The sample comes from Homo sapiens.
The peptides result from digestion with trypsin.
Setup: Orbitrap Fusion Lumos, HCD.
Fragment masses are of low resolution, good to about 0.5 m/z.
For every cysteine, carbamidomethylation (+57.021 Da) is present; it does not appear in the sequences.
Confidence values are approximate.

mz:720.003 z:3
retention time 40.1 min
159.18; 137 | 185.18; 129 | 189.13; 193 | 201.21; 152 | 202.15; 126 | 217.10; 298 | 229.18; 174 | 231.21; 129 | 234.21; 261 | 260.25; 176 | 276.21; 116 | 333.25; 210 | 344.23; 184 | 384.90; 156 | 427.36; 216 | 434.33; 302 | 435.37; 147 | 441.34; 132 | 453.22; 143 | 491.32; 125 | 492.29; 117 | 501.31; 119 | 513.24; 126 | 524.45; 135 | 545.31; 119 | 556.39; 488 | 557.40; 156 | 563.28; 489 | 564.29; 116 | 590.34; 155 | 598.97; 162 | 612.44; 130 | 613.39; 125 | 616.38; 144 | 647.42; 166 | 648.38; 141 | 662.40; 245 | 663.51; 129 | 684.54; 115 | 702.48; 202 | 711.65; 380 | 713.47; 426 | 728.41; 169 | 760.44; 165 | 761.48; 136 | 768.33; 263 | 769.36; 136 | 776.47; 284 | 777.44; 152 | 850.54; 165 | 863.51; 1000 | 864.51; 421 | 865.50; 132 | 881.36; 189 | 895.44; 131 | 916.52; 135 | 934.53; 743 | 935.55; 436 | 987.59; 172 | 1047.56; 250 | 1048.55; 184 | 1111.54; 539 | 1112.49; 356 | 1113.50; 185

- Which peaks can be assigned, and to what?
  863.51 → y(8)
934.53 → y(9)
1111.54 → b(9)
563.28 → y(5)
556.39 → b(9)^2
935.55 → y(9) M+1
864.51 → y(8) M+1
1112.49 → b(9) M+1
434.33 → y(4)
217.10 → b(2)
776.47 → y(7)
768.33 → b(6)
234.21 → y(2)
1047.56 → y(10)
662.40 → y(6)
333.25 → y(3)
189.13 → a(2)
881.36 → b(7)
1048.55 → y(10) M+1
760.44 → y(14)^2
384.90 → b(6)^2
777.44 → y(7) M+1
769.36 → b(6) M+1
524.45 → y(10)^2
916.52 → y(9)-H2O
441.34 → b(7)^2
663.51 → y(6) M+1
545.31 → y(5)-H2O
564.29 → y(5) M+1

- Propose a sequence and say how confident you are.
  {"SEM(+15.99)KM(+15.99)EIDDLASNVETVSK": 0.99}

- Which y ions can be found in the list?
  y2, y3, y4, y5, y6, y7, y8, y9, y10 and y14.